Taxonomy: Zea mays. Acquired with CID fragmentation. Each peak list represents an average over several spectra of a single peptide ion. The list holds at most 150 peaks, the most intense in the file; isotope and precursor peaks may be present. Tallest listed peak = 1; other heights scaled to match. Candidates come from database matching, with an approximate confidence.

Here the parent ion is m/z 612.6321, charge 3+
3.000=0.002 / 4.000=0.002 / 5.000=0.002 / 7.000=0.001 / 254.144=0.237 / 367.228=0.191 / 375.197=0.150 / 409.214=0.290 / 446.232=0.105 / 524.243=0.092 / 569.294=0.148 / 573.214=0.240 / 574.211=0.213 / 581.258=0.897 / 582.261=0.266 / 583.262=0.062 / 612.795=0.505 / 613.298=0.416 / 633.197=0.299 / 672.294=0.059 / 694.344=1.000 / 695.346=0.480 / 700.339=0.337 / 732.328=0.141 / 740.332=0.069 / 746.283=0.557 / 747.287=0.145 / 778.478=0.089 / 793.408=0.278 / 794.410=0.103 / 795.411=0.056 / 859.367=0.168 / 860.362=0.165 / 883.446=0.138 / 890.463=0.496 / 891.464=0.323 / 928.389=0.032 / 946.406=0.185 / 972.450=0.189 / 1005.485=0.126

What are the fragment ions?
y3+ +YAR (409.214); y4+ +D (524.243); y5+ +G (581.258); y6+ +L (694.344); y7+ +V (793.408); y8+ +P (890.463); y9+ +D (1005.485); b3+ +QFV (375.197); b5+ +PP (569.294); b6+ +M (700.339); b8+ +MD (946.406); b8-H2O+ (928.389); internal-PVLG (367.228); y5+ 13C (582.261); y5+ 13C2 (583.262); y6+ 13C (695.346); y7+ 13C (794.410); y7+ 13C2 (795.411); y8+ 13C (891.464)

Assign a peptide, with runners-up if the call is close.
#1 QFVPPMMDPVLGDYAR	confident, 99%

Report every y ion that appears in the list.
y3, y4, y5, y6, y7, y8 and y9.

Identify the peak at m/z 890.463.
That's y8+ at m/z 890.463, in other words the last 8 residues (PVLGDYAR), charge 1+.

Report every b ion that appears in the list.
b3, b5, b6 and b8.

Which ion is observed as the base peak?
Assignment for m/z 694.344: y6+, i.e. the last 6 residues (LGDYAR), charge 1+.